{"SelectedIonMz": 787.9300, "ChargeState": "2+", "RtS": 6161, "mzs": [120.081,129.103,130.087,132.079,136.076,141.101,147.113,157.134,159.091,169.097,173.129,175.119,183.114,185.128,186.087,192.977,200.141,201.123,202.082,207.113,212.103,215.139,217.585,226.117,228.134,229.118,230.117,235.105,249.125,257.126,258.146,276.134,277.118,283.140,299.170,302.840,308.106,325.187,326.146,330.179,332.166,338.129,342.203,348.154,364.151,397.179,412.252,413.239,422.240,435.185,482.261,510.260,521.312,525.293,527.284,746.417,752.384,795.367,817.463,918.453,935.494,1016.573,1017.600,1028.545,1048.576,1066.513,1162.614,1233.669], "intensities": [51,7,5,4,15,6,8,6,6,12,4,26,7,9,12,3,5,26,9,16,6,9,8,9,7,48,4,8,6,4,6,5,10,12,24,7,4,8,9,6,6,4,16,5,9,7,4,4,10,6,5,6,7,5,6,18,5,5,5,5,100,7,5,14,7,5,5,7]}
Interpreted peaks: 935.494 [y8]; 229.118 [b2]; 201.123 [a2]; 175.119 [y1]; 299.170 [internal IAN]; 342.203 [b3]; 136.076 [immonium Y]; 325.187 [internal NIP]; 1233.669 [y11]; 1048.576 [y9]; 527.284 [b5]; 510.260 [b5-NH3]; 1162.614 [y10]; 412.252 [internal IANI]; 413.239 [b4]
Candidates: {"VEIANIPAYTNTLR": "90%"}
Mods: none; Monoisotopic mass: 1573.8464 Da; Backbone bonds with an ion: 6 of 13; Observed mass: 1573.845 Da; Stretches of unproven order: V1-E2, P7-L13

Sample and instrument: The study's record names Candida albicans and Proteus mirabilis HI4320. Sample conditions: strain: HI4320; medium: KBM cell culture medium; treatment: none (unconditioned medium); time: 5 h. The digesting enzyme was trypsin. MS used: Q Exactive HF.